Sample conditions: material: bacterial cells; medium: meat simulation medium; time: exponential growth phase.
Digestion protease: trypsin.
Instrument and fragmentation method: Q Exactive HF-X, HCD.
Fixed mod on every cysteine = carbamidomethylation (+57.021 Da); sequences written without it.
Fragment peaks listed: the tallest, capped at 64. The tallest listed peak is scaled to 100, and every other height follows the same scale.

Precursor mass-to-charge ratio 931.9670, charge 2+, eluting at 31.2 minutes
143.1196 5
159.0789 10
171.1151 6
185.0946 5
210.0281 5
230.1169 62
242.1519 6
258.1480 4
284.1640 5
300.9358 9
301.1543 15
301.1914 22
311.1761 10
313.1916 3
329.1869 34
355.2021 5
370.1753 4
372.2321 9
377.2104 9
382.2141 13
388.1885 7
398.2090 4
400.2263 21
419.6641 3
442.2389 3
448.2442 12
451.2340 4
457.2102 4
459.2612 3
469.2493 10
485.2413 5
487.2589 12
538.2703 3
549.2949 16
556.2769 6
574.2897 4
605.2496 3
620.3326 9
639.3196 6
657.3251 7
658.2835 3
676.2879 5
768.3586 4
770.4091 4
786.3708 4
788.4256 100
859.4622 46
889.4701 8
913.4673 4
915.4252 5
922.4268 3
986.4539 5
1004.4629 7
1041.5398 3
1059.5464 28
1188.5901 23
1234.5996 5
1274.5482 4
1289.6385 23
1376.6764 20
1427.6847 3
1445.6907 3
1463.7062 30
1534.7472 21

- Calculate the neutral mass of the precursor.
  Mass (neutral) 1861.919 Da, computed as (m/z − 1.00728) × 2.

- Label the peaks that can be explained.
  377.2104 = y3, 448.2442 = y4, 549.2949 = y5, 620.3326 = y6, 788.4256 = y8, 859.4622 = y9, 1059.5464 = y11, 1188.5901 = y12, 1289.6385 = y13, 1376.6764 = y14, 1463.7062 = y15, 1534.7472 = y16, 159.0789 = b2, 230.1169 = b3, 329.1869 = b4, 400.2263 = b5, 487.2589 = b6, 574.2897 = b7, 1004.4629 = b11, 258.1480 = y2-18, 770.4091 = y8-18, 913.4673 = y10-17, 1041.5398 = y11-18, 1445.6907 = y15-18, 311.1761 = b4-18, 382.2141 = b5-18, 469.2493 = b6-18, 556.2769 = b7-18, 657.3251 = b8-18, 786.3708 = b9-18, 915.4252 = b10-18, 986.4539 = b11-18, 301.1914 = a4, 372.2321 = a5, 459.2612 = a6, 143.1196 = int AV-28, 171.1151 = int AV, 242.1519 = int AAV, 313.1916 = int AAVA

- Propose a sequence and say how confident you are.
  SAAVASSTEEAAPAATATEK
Assignment confidence: confident, 99%

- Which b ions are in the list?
  b2, b3, b4, b5, b6, b7 and b11.

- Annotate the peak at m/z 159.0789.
  m/z 159.0789 is due to b2, that is, the first 2 residues (SA), charge 1+.

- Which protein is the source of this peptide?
  Dihydrolipoamide acetyltransferase component of pyruvate dehydrogenase complex (pdhC, A0A2X0S2Z0, Brochothrix thermosphacta), residues 178 to 197 (shared; other genes: 1).